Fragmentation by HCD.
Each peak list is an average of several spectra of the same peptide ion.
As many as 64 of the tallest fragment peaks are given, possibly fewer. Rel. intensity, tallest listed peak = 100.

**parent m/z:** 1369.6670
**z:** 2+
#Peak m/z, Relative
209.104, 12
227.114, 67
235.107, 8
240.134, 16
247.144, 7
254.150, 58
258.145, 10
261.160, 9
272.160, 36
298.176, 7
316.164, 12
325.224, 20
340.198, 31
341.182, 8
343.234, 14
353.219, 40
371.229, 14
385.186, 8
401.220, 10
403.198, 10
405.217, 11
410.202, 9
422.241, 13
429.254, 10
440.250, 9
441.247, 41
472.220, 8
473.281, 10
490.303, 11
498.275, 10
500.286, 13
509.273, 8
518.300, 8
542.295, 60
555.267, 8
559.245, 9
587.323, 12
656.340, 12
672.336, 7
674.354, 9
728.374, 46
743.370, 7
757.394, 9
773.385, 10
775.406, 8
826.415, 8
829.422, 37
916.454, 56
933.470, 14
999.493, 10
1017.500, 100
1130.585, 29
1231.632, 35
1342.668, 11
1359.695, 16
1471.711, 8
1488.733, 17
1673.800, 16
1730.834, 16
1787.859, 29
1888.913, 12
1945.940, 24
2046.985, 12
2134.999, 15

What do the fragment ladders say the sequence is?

Precursor (2+) at m/z 1369.6670: neutral mass 2737.319 Da.

The y ions, taken from the C-terminus, build up from water plus a proton (19.018):
y2 227.114: +208.096 = a gap that could be A + H
y3 340.198: +113.084 = L/I
y4 441.247: +101.049 = T
y5 542.295: +101.048 = T
y6 728.374: +186.079 = W
y7 829.422: +101.048 = T
y8 916.454: +87.032 = S
y9 1017.500: +101.046 = T
y10 1130.585: +113.085 = L/I
y11 1231.632: +101.047 = T
y12 1359.695: +128.063 = Q
y13 1488.733: +129.038 = E
y? 1730.834: +242.101 = a gap that could be N + Q
y? 1787.859: +57.025 = G
y? 1888.913: +101.054 = T
y? 1945.940: +57.027 = G
y? 2046.985: +101.045 = T
Delta mass, final y ion to intact peptide (MH+): 691.34 = a gap that this step does not resolve

Series: b; read from: N-terminus; start: a proton (1.007):
b? 272.160: +271.153 = a gap that this step does not resolve
b? 371.229: +99.069 = V
b? 518.300: +147.071 = F

Joining the ladders at b 518.300 and y 2046.985: 174.05 = a gap that could be A + C, or S + S

Reading, N- to C-terminus: <gap 271.153>VF<gap 174.05>TGTG<gap 242.101>EQTLTSTWTTL<gap 208.096> (unresolved stretches are given as masses). Mass does not tell L from I, so L stands for either.

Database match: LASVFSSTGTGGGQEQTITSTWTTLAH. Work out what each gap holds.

LAS accounts for the 271.153 gap (calc. 271.153).
SS accounts for the 174.05 gap (calc. 174.064).
GGQ accounts for the 242.101 gap (calc. 242.102).
AH accounts for the 208.096 gap (calc. 208.096).
Whole peptide: calculated 2737.320 Da, measured 2737.319.

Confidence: 0.99
Peak labels: 209.104 y2-H2O, 227.114 y2, 235.107 FS internal, 240.134 ASV-H2O internal, 247.144 VF internal, 254.150 b3-H2O, 258.145 ASV internal, 272.160 b3, 340.198 y3, 343.234 a4, 353.219 b4-H2O, 371.229 b4, 405.217 ASVF internal, 441.247 y4, 490.303 a5, 500.286 b5-H2O, 518.300 b5, 542.295 y5, 587.323 b6-H2O, 674.354 b7-H2O, 728.374 y6, 775.406 b8-H2O, 829.422 y7, 916.454 y8, 933.470 b10-H2O, 999.493 y9-H2O, 1017.500 y9, 1130.585 y10, 1231.632 y11, 1342.668 y12-NH3, 1359.695 y12, 1471.711 y13-NH3, 1488.733 y13, 1730.834 y16, 1787.859 y17, 1888.913 y18, 1945.940 y19, 2046.985 y20